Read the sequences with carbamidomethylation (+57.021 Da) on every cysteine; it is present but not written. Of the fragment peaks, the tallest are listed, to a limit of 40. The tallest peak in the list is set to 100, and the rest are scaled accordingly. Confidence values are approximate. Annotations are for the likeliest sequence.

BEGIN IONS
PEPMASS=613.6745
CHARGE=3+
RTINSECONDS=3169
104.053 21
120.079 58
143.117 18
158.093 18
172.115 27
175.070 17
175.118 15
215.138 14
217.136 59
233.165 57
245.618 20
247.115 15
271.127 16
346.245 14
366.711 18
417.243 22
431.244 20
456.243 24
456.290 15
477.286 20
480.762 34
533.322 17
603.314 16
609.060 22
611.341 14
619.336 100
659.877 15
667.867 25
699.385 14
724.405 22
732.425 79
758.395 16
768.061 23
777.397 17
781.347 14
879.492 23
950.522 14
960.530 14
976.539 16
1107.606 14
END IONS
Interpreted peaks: y1 = 175.118 | y3 = 417.243 | y5 = 619.336 | y6 = 732.425 | y6^2 = 366.711 | y7 = 879.492 | y8 = 950.522 | y12^2 = 667.867 | y13^2 = 724.405 | b9 = 960.530 | b10 = 1107.606 | y1-NH3 = 158.093 | y7-H2O^2 = 431.244 | b7-H2O = 758.395 | a2 = 217.136 | int SS = 175.070 | int LT = 215.138 | int PSSIA = 456.243 | int PSSIAF = 603.314 | imm. M = 104.053 | imm. F = 120.079
Peptide: MIFIPSSIAFLTTLER [99%]
Theoretical neutral mass: 1838.0012 Da; Share of listed intensity explained: 61%; Bonds covered: 8 of 15; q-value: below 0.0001; Order not shown by the fragments: M1-F3, P5-I8, L14-E15

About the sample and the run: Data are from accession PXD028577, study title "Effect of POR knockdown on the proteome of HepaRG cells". The specimen is from Homo sapiens. The peptides result from digestion with trypsin. Instrument of acquisition: 6550 iFunnel Q-TOF LC/MS.